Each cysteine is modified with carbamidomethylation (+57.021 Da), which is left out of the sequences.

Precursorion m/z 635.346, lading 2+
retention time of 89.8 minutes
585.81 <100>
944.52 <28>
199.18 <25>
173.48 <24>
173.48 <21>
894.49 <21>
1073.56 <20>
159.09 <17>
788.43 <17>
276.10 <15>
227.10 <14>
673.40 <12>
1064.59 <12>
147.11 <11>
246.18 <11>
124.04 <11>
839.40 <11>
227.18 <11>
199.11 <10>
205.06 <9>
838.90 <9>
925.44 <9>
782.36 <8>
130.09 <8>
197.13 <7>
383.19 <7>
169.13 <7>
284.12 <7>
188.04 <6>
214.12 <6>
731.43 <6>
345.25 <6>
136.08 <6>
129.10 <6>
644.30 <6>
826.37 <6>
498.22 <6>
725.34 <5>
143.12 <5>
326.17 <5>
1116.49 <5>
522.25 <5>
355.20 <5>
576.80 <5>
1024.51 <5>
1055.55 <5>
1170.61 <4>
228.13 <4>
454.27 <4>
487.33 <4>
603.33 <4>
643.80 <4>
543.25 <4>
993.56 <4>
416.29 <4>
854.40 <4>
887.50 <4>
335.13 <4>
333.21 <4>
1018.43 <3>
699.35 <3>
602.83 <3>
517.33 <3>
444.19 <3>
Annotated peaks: [(147.11, "y(1)"), (246.18, "y(2)"), (345.25, "y(3)"), (416.29, "y(4)"), (487.33, "y(5)"), (673.40, "y(6)"), (788.43, "y(7)"), (887.50, "y(8)"), (944.52, "y(9)"), (1073.56, "y(10)"), (1170.61, "y(11)"), (585.81, "y(11)^2"), (197.13, "b(2)"), (326.17, "b(3)"), (383.19, "b(4)"), (854.40, "b(8)"), (925.44, "b(9)"), (1024.51, "b(10)"), (129.10, "y(1)-H2O"), (130.09, "y(1)-NH3"), (1055.55, "y(10)-H2O"), (576.80, "y(11)-H2O^2"), (169.13, "a(2)"), (355.20, "a(4)"), (199.11, "int PE-CO"), (227.10, "int PE"), (284.12, "int PEG"), (444.19, "int DWAA"), (498.22, "int PEGVD"), (159.09, "immonium W")]
Best candidate: VPEGVDWAAVVK [confident, 99%]
Modified residues: none
Elemental formula: C59H92N14O17
Calculated monoisotopic mass: 1268.6765 Da
Matched intensity: 56%
Backbone bonds with an ion: 11 of 11
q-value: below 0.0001
From protein: alanine--glyoxylate transaminase (CHLRE_06g294650v5, A8JFJ2)
Position in protein: 358-369
Measured neutral mass: 1268.677 Da
Order not fixed by the main ion series: none

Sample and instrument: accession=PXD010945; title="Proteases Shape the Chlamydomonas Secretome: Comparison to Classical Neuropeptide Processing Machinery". Sample: Chlamydomonas reinhardtii. Sample conditions: material: soluble secretome of mating gametes; extract: SDS-PAGE gel slice, tryptic digest. Cleavage enzyme: trypsin. Peptides were fragmented with HCD and the spectra were recorded on Orbitrap Fusion.